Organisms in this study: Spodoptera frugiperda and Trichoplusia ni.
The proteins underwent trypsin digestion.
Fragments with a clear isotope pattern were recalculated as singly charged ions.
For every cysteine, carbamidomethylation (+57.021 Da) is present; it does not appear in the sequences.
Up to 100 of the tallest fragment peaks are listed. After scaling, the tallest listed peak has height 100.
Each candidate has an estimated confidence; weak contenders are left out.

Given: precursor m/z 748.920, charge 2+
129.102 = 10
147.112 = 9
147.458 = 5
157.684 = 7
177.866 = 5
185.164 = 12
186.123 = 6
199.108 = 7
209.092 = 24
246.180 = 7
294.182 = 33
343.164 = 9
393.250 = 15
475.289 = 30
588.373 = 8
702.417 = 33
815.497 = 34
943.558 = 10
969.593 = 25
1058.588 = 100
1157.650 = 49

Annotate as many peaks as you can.
1058.588 y9, 1157.650 y10, 815.497 y7, 702.417 y6, 475.289 y4, 209.092 b2-H2O, 943.558 y8, 129.102 y1-H2O, 343.164 internal-VDQ, 147.112 y1, 588.373 y5, 246.180 y2, 199.108 a2

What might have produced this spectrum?
EPIVDQLNLTQVK
Reliability: 99%